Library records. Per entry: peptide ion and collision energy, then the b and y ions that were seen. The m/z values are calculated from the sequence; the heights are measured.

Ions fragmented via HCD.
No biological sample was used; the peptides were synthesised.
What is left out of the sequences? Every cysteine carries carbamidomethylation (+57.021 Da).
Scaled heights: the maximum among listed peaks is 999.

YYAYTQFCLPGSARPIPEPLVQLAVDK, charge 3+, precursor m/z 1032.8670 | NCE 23
147.113	17	y1
262.140	23	y2
327.134	333	b2
361.208	20	y3
398.171	436	b3
432.245	16	y4
491.800	7	y9 2+
545.329	11	y5
561.234	111	b4
604.848	38	y11 2+
662.282	84	b5
673.388	18	y6
709.916	14	y13 2+
772.456	7	y7
787.967	41	y14 2+
790.341	106	b6
823.485	44	y15 2+
839.888	37	b14 2+
867.001	31	y16 2+
895.512	43	y17 2+
937.409	96	b7
944.039	999	y18 2+
982.593	27	y9
1000.581	212	y19 2+
1080.596	378	y20 2+
1097.440	41	b8
1154.130	451	y21 2+
1208.688	66	y11
1210.524	97	b9
1218.159	260	y22 2+
1268.683	388	y23 2+
1276.636	8	b22 2+
1350.215	172	y24 2+
1385.734	165	y25 2+
1418.825	25	y13

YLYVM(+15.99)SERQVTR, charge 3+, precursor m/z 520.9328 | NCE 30
175.119	37	y1
276.167	6	y2
277.155	106	b2
330.201	26	y5 2+
375.235	2	y3
394.722	7	y6 2+
438.238	26	y7 2+
440.218	21	b3
503.294	9	y4
511.756	96	y8 2+
561.290	177	y9 2+
642.822	999	y10 2+
643.316	615	b10 2+
659.395	66	y5
699.364	210	y11 2+

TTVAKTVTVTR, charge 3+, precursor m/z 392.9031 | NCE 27
188.121	15	y3 2+
203.103	322	b2
238.645	34	y4 2+
276.167	173	y2
302.171	21	b3
338.703	5	y6 2+
351.213	5	b7 2+
373.208	18	b4
375.235	266	y3
402.751	447	y7 2+
438.269	491	y8 2+
476.283	800	y4
487.803	709	y9 2+
501.303	51	b5
538.327	419	y10 2+
575.351	421	y5
602.351	55	b6
676.399	999	y6
701.419	23	b7
804.494	213	y7
875.531	168	y8

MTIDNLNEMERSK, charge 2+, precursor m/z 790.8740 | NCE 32
147.113	196	y1
233.095	407	b2
390.246	266	y3
560.774	190	y9 2+
650.329	290	y5
674.830	277	y11 2+
779.372	311	y6
893.415	725	y7
1006.499	387	y8
1120.542	456	y9
1235.568	999	y10
1348.653	290	y11

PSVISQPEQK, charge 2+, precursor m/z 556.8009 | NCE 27
147.113	200	y1
185.092	541	b2
275.171	115	y2
284.160	529	b3
315.166	67	y5 2+
397.245	419	b4
484.277	113	b5
501.267	589	y4
629.325	177	y5
716.357	999	y6
829.441	832	y7
928.510	420	y8
1015.542	428	y9

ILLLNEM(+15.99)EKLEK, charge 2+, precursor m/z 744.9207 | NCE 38
147.113	158	y1
227.175	999	b2
276.155	75	y2
340.259	164	b3
389.239	79	y3
517.334	117	y4
518.753	23	y8 2+
575.295	43	y9 2+
646.377	47	y5
688.379	14	y11 2+
793.412	49	y6
922.455	49	y7
972.507	204	b8
1036.498	121	y8
1149.582	88	y9
1262.666	44	y10

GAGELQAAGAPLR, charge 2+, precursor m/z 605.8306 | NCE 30
129.066	61	b2
175.119	67	y1
186.087	117	b3
288.203	7	y2
315.130	244	b4
385.256	280	y3
392.227	18	y8 2+
428.214	154	b5
448.769	34	y9 2+
456.293	98	y4
513.314	574	y5
541.801	2	y11 2+
556.273	53	b6
577.320	3	y12 2+
584.352	663	y6
627.310	73	b7
655.389	999	y7
698.347	50	b8
755.368	13	b9
783.447	785	y8
826.405	22	b10
896.531	374	y9
1025.574	20	y10
1082.595	44	y11

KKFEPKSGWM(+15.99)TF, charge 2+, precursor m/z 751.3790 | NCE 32
166.086	187	y1
257.197	581	b2
267.134	310	y2
404.266	163	b3
414.169	139	y3
533.308	544	b4
544.798	97	b9 2+
618.316	183	b10 2+
668.840	136	b11 2+
687.332	195	y11 2+
758.456	154	b6
969.450	999	y8
1088.589	271	b9
1098.492	182	y9
1245.561	532	y10
1373.656	84	y11

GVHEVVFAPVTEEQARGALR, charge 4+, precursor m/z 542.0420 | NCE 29
175.119	24	y1
212.103	6	b4 2+
215.138	12	y6 3+
288.203	11	y2
294.156	11	b3
311.171	9	b6 2+
384.706	21	b7 2+
386.233	14	y7 2+
420.224	40	b8 2+
423.199	39	b4
442.909	667	y12 3+
450.754	53	y8 2+
466.588	50	y13 3+
468.751	39	b9 2+
515.275	82	y9 2+
518.285	11	b10 2+
522.267	81	b5
565.799	612	y10 2+
568.809	8	b11 2+
615.333	227	y11 2+
621.336	133	b6
663.860	999	y12 2+
664.350	646	b19 3+
670.357	10	y18 3+
699.378	80	y13 2+
768.404	122	b7
772.913	30	y14 2+
839.441	163	b8

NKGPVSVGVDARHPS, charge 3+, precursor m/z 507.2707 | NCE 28
106.050	22	y1
203.103	449	y2
243.145	133	b2
284.154	146	y5 2+
292.164	5	b6 2+
300.167	79	b3
340.162	19	y3
341.667	24	y6 2+
370.208	21	b8 2+
391.201	35	y7 2+
397.219	5	b4
419.712	70	y8 2+
496.263	64	y4
512.762	89	y10 2+
562.296	14	y11 2+
567.300	81	y5
583.320	68	b6
590.825	30	b12 2+
610.823	308	y12 2+
639.333	999	y13 2+
659.355	319	b13 2+
682.327	145	y6
703.381	26	y14 2+
739.410	51	b8
781.395	30	y7
838.417	163	y8
937.485	22	y9
953.505	34	b10
1024.517	28	y10
1024.542	28	b11

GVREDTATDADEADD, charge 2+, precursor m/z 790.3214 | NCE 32
134.045	244	y1
157.097	50	b2
249.072	602	y2
313.198	90	b3
320.109	210	y3
365.180	55	b7 2+
415.704	80	b8 2+
442.241	39	b4
449.151	56	y4
473.217	389	b9 2+
508.736	209	b10 2+
557.268	495	b5
566.249	331	b11 2+
630.771	137	b12 2+
658.315	238	b6
712.276	83	y13 2+
729.353	647	b7
830.400	453	b8
945.427	999	b9
1016.464	556	b10
1131.491	935	b11
1260.534	524	b12
1331.571	167	b13
1423.546	28	y13

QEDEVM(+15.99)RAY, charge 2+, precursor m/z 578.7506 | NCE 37
182.081	373	y1
253.118	134	y2
258.108	145	b2
328.165	72	y5 2+
373.135	55	b3
409.219	682	y3
488.214	131	b8 2+
502.178	71	b4
556.255	999	y4
655.323	624	y5
784.366	209	y6
899.393	367	y7
1028.435	90	y8

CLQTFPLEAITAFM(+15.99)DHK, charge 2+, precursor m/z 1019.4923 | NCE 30
274.122	319	b2
402.181	493	b3
503.228	241	b4
650.297	102	b5
764.340	99	y6
865.387	233	y7
1049.508	119	y9
1388.688	999	y12